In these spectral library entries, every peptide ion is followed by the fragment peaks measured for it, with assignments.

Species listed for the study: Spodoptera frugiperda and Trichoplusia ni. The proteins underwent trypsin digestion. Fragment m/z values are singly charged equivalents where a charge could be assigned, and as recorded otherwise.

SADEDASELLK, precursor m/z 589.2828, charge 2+
110.072|38
120.081|25
129.103|26 "y1-H2O"
130.087|17 "y1-NH3"
131.082|100 "a2"
136.076|49
138.055|30
141.066|8 "b2-H2O"
141.102|5
147.113|33 "y1"
157.134|7
158.093|7
159.077|52 "b2"
159.112|4
173.129|17
174.067|8
175.119|20
181.061|6
183.055|6
185.129|4
186.087|5
187.072|7
197.129|5
199.072|8
199.181|9
201.124|9
202.053|7
209.105|6
209.140|8
217.082|18
219.080|10
227.176|8
237.136|6
244.192|4
245.077|17
260.197|15 "y2"
262.140|6
265.119|5
274.103|19 "b3"
306.157|7
330.166|10 "int. SEL"
360.104|8 "int. DED"
361.199|29
363.187|14
373.281|10 "y3"
385.135|6 "b4-H2O"
403.147|7 "b4"
415.195|6
431.139|4 "int. ADED"
502.327|4 "y4"
516.233|6
528.278|6
629.214|6
643.305|5
660.394|15 "y6"
680.327|5
712.352|11
775.421|23 "y7"
827.338|5
844.355|5
904.462|11 "y8"
924.430|6
1019.490|19 "y9"
1077.536|10
Confidence: 0.99

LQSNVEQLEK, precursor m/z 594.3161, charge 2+
110.072|45
119.082|11
120.081|25
129.066|11
129.102|100 "y1-H2O"
130.086|32 "y1-NH3"
131.118|91
136.076|40
147.113|53 "y1"
158.092|15
169.097|11
173.129|11
175.119|66
182.129|27
183.113|26
183.148|16
186.123|17
195.075|10
197.129|12
199.071|10
200.139|33
201.123|13
202.082|19
208.096|21
210.124|13
215.139|15
219.116|12
225.123|39 "b2-NH3"
226.118|11
228.134|16
230.114|11
242.150|49 "b2"
243.132|12
258.108|16
258.145|19 "y2-H2O"
276.155|22 "y2"
288.203|18
301.150|22 "int. SNV"
357.176|10 "int. VEQ"
371.191|10 "int. EQL"
389.239|24 "y3"
412.182|11
430.193|13 "int. SNVE"
499.295|49
514.300|10
517.298|22 "y4"
558.254|11
565.328|11
599.315|10
627.385|12
646.340|34 "y5"
715.372|15
716.378|23
745.408|20 "y6"
759.376|11
845.418|20
859.452|11 "y7"
946.483|79 "y8"
957.498|13
958.500|52
1001.488|11
1056.530|19 "y9-H2O"
1058.509|44
1187.601|23
Confidence: 0.99

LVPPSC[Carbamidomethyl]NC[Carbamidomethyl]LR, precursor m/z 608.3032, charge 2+
110.072|10
116.071|2
120.081|4
126.055|4
129.066|2
129.102|6
130.087|3
133.043|3 "immonium C(cam)"
136.076|10
147.113|5
157.097|3 "int. PS-CO"
158.092|3 "y1-NH3"
167.118|2 "int. PP-CO"
169.133|1 "int. VP-CO"
173.129|6
175.119|14 "y1"
183.149|1
185.071|3
185.092|4 "int. PS"
185.165|15 "a2"
195.113|3 "int. PP"
196.145|3
197.129|4 "int. VP"
201.123|4
213.160|4 "b2"
214.155|3
215.139|1
224.139|2
229.135|2
237.136|2
242.150|2
249.160|1
274.155|3
275.171|3
283.145|2
288.203|1 "y2"
294.180|3 "int. VPP"
314.209|1
448.234|2 "y3"
461.251|2
562.276|5 "y4"
601.342|2
632.299|4
696.299|2
702.398|1
716.250|1 "int. PPSC[Carbamidomethyl]NC[Carbamidomethyl]"
722.307|9 "y5"
745.386|3
785.407|3
791.320|2
809.339|27 "y6"
888.375|2 "y7-H2O"
889.366|2 "y7-NH3"
906.392|96 "y7"
908.408|5
909.452|2
912.438|2
916.476|1
985.432|4 "y8-H2O"
986.418|2 "y8-NH3"
1003.445|100 "y8"
1115.608|3
1216.636|1
1449.779|1
Confidence: 0.99